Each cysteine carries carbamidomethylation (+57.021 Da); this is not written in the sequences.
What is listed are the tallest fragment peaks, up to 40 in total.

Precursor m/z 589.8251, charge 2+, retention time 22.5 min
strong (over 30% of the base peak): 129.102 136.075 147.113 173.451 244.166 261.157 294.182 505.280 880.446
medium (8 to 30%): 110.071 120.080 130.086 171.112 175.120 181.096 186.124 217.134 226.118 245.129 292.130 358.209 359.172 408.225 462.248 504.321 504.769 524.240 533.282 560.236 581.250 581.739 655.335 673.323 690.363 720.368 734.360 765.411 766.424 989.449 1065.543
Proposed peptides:
#1 IGKDSSSPIFK [very high]
Mods: none
Matched intensity: 37%
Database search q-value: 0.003
Source protein: Outer membrane autotransporter barrel domain protein (HMPREF0397_1639, D5REK4)
Residues: 3112-3122
Organism: Fusobacterium nucleatum
Observed mass: 1177.636 Da
Peak labels: imm F (120.080), y1-18 (129.102), y1-17 (130.086), y1 (147.113), b2 (171.112), y2 (294.182), internal-PIF (358.209), y4 (504.321), y9^2 (504.769), y10^2 (533.282), y7 (765.411), y8 (880.446), y10 (1065.543)

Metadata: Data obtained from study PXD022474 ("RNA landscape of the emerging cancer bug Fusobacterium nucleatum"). The biological material was derived from Fusobacterium nucleatum subsp. nucleatum ATCC 23726. Recorded for this sample: strain: ATCC 23726. The protein sample was treated with trypsin for digestion. These are HCD spectra acquired on Orbitrap Fusion.